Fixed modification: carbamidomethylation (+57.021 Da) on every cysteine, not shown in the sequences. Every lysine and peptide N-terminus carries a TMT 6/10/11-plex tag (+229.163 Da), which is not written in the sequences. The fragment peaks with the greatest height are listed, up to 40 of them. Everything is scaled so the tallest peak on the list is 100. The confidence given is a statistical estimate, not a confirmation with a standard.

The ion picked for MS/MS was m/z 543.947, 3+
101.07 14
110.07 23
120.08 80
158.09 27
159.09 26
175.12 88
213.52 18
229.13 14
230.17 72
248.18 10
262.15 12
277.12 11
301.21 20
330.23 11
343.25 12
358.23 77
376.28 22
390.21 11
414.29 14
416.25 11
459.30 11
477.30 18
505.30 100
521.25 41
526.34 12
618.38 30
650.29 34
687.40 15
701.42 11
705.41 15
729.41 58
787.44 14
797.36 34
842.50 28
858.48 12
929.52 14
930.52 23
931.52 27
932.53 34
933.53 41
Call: QFLSQFEMQSR (very strong, 99%)
Mods: only the fixed ones
Theoretical neutral mass: 1628.8184 Da
Share of listed intensity explained: 60%
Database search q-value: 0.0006
Taxon: Homo sapiens
Neutral mass: 1628.819 Da
Stretches of unproven order: none
What each peak is:
101.07 14 Q immonium
110.07 23 ?
120.08 80 F immonium
158.09 27 y(1)-NH3
159.09 26 ?
175.12 88 y(1)
213.52 18 ?
229.13 14 ?
230.17 72 cleaved tag
248.18 10 ?
262.15 12 y(2)
277.12 11 int FE
301.21 20 ?
330.23 11 a(1)
343.25 12 ?
358.23 77 b(1)
376.28 22 ?
390.21 11 y(3)
414.29 14 ?
416.25 11 ?
459.30 11 ?
477.30 18 a(2)
505.30 100 b(2)
521.25 41 y(4)
526.34 12 ?
618.38 30 b(3)
650.29 34 y(5)
687.40 15 b(4)-H2O
701.42 11 ?
705.41 15 b(4)
729.41 58 ?
787.44 14 ?
797.36 34 y(6)
842.50 28 ?
858.48 12 ?
929.52 14 ?
930.52 23 ?
931.52 27 ?
932.53 34 ?
933.53 41 ?

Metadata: The material is from Homo sapiens. Experimental condition: material: esophageal biopsy; multiplexed: Barrett's esophagus, paired adjacent normal and non-Barrett's control biopsies. The proteins were cleaved with trypsin. The mass spectrometer used for acquisition was Q Exactive HF-X. The peak lists were processed by MaxQuant, which moves fragments of known charge to their 1+ m/z.